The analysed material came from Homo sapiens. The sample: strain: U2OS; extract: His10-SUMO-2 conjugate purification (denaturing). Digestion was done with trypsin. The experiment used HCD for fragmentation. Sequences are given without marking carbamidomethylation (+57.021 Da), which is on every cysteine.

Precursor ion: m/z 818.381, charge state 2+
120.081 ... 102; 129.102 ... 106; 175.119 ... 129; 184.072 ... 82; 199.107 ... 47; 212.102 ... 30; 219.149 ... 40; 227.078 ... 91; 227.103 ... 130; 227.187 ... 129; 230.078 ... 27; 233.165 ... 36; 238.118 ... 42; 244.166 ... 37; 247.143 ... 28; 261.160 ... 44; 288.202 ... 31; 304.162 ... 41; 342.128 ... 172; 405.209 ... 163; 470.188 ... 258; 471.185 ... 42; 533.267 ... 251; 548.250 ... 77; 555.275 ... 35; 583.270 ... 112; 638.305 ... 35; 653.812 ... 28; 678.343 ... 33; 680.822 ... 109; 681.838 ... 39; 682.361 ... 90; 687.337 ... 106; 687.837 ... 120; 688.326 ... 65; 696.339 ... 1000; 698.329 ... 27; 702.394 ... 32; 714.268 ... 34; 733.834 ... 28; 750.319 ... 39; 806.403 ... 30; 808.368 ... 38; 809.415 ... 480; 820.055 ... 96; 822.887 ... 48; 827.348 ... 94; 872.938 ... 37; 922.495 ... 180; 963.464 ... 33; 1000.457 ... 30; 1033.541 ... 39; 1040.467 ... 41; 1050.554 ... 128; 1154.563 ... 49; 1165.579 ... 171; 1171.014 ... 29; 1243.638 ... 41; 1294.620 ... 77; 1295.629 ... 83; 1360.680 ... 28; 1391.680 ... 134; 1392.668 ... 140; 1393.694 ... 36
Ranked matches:
#1 [+43.0058]-SNPEDQILYQTER (confidence 99%)
Modified residues: carbamylation on the N-terminus
Monoisotopic mass: 1634.7536 Da
Cleavages seen: 11 of 12
Source protein: Malectin (MLEC, Q14165)
Protein positions: 91-103
Species: Homo sapiens
Neutral mass: 1634.747 Da
Residues whose order the peaks leave open: S1-N2
Peaks accounted for:
175.119,y1
304.162,y2
405.209,y3
533.267,y4
696.339,y5
809.415,y6
922.495,y7
1050.554,y8
1165.579,y9
1294.620,y10
1391.680,y11
471.185,b4
714.268,b6
827.348,b7
1033.541,y8-NH3
687.337,y11-H2O 2+
687.837,y11-NH3 2+
227.078,b2-H2O
199.107,internal-PE-CO
212.102,internal-NP
227.103,internal-PE
342.128,internal-PED
470.188,internal-PEDQ
583.270,internal-PEDQI
1295.629,y10 13C